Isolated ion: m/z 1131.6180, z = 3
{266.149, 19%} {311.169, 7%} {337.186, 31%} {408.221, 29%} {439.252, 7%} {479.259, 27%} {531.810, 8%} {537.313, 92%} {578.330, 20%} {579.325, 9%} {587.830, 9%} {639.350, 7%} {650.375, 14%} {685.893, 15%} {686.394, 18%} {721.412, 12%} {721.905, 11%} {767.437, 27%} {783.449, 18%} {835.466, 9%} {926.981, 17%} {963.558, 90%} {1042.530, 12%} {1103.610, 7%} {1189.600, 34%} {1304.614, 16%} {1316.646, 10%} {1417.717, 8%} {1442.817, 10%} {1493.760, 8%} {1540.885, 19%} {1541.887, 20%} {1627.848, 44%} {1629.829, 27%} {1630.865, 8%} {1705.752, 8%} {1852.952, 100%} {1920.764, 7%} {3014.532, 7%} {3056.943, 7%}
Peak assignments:
y5 537.313
y7 +FV 783.449
y10 +GSD 1042.530
y11 +F 1189.600
y12 +D 1304.614
y13 +L 1417.717
y15 +PL 1627.848
y18 +PGA 1852.952
y18++ 926.981
b9 767.437
b11 +PV 963.558
b15++ 650.375
b16++ +A 685.893
b17++ +A 721.412
b18 +V 1540.885
b5-NH3 408.221
PPA internal 266.149
PAAA internal 311.169
PPAA internal 337.186
PLLD internal 439.252
PPAAAA internal 479.259
b16++ iso1 686.394
b18 iso1 1541.887
ID: KPAAGLSAAPVPPAAAAVPGAPLLDFGSDFVPPAPR [90%]
PTMs: none; Precursor error: +0.9 ppm; Matched intensity: 80%; Bond coverage: 13 of 35; Source protein: Reticulon (RTN4, A0A8C0T863); Protein's organism: Canis lupus; Order taken from the database: K1-A9, P10-V11, P12-A15, P19-A21, P22-L23, G27-D29, F30-V31, P32-R36

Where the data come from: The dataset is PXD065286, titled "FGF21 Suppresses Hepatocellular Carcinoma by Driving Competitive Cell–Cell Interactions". The sample was sourced from Canis lupus familiaris. Sample details: strain: MDCK; material: cells; genotype: FLAG-tagged ASK1 stable expression with tetracycline-inducible Scrib shRNA; extract: biotin switch, anti-FLAG immunoprecipitation of ASK1, trypsin digest. The sample was digested using trypsin. Data acquired on Q Exactive.